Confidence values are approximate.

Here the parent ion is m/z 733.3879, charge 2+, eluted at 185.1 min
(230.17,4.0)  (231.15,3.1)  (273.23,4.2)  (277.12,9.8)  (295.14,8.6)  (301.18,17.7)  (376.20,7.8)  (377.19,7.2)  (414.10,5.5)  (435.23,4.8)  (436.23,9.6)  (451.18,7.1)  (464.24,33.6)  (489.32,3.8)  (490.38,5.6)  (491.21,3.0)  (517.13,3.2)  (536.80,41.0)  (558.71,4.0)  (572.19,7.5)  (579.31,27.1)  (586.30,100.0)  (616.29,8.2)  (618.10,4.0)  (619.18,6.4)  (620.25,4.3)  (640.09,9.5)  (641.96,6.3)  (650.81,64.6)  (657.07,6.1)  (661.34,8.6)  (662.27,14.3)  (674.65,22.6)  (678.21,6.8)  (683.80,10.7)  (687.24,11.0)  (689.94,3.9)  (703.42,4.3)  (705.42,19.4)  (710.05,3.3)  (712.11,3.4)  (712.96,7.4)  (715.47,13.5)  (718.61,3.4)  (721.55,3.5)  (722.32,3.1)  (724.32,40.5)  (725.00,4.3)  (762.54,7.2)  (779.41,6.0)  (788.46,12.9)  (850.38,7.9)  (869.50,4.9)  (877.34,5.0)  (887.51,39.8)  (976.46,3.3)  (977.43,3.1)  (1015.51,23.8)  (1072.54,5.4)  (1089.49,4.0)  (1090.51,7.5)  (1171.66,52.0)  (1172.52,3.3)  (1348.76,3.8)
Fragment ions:
* 295.14 = y_2 +EF
* 451.18 = y_4 +GV
* 579.31 = y_5 +Q
* 779.41 = y_7 +TV
* 850.38 = y_8 +A
* 301.18 = b_1 +[TMT6plex]-A
* 517.13 = b_3 +DT
* 616.29 = b_4 +V
* 687.24 = b_5 +A
* 788.46 = b_6 +T
* 887.51 = b_7 +V
* 1015.51 = b_8 +Q
* 1072.54 = b_9 +G
* 1171.66 = b_10 +V
* 277.12 = y_2-18
* 376.20 = y_3-18
* 661.34 = y_6-17
* 869.50 = b_7-18
* 273.23 = a_1
* 489.32 = a_3
* 724.32 = precursor-18^2+
* 1172.52 = b_10 13C
Putative IDs:
  [TMT6plex]-ADTVATVQGVEF - 0.99
Calculated mass: 1464.7663 Da; Matched intensity: 39%; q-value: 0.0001; From protein: Apolipoprotein B-100 (Apob, Q7TMA5); Protein's organism: Rattus norvegicus; Observed mass: 1464.761 Da; Order taken from the database: D2-T3, E11-F12

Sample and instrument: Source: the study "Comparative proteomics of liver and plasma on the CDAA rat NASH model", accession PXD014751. The sample material stems from Rattus norvegicus. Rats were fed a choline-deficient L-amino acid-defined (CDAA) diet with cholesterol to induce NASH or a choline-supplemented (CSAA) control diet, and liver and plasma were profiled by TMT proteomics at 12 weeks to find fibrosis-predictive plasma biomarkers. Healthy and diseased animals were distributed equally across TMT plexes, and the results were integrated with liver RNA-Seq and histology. The sample: strain: Han Wistar (RjHan:WI); time: 12 weeks on diet; diet: CDAA and CSAA animals mixed in one TMT plex. The protease here was trypsin. Acquired on Orbitrap Fusion Lumos with CID. The fragment scans are low resolution (about ±0.5 m/z).